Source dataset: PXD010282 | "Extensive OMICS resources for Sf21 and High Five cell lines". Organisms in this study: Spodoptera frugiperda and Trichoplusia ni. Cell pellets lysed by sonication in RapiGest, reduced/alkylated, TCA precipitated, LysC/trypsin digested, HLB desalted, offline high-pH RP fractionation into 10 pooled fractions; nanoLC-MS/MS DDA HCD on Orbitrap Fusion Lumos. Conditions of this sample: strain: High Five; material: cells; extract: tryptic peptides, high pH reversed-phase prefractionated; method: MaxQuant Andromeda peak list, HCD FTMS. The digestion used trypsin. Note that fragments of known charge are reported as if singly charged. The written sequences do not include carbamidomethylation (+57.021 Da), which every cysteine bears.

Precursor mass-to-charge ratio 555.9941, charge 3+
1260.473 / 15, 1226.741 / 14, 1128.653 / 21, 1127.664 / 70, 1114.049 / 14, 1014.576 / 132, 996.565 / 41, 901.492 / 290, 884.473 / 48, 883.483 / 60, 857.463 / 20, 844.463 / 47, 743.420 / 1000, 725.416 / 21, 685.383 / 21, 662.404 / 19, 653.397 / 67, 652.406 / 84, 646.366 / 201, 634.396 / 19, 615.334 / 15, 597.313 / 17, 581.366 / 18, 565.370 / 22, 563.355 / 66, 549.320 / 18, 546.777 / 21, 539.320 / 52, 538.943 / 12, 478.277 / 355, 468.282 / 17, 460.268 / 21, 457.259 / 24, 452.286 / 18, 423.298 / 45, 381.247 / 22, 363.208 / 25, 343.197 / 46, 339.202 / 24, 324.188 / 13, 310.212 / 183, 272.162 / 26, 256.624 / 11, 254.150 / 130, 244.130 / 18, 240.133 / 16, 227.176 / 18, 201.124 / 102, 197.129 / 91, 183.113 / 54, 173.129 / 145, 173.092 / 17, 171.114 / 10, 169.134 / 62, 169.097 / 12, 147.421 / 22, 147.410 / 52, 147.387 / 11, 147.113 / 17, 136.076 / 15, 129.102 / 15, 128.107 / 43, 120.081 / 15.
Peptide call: VTAAPVLLGTPPAPPHK
Estimated confidence: confident, 99%
Next best: nothing close
Error: -0.5 ppm; Intensity explained: 87%; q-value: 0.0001; Protein match: Inositol hexakisphosphate and diphosphoinositol-pentakisphosphate kinase (LOC113491732, A0A7E5V8R7); Precursor neutral mass: 1664.960 Da; Stretches of unproven order: V1-T2, P14-H16
Interpreted peaks: y1-18 129.10; y1 147.11; int(AP) 169.10; int(PV-28) 169.13; int(LG) 171.11; int(TA) 173.09; a2 173.13; b2-18 183.11; int(PV) 197.13; b2 201.12; int(LL) 227.18; int(AAP) 240.13; int(TAA) 244.13; b3-18 254.15; b3 272.16; int(PVL) 310.21; int(AAPV) 339.20; b4 343.20; int(PVLL) 423.30; y4-18 460.27; y4 478.28; b6 539.32; y5 549.32; int(PVLLGT) 581.37; int(PPAPPH) 597.31; b7-18 634.40; y6 646.37; b7 652.41; y13-18^2 653.40; y13^2 662.40; y7 743.42; y8 844.46; y9-18 883.48; y9-17 884.47; y9 901.49; y10-18 996.57; y10 1014.58; y11 1127.66; y12 1226.74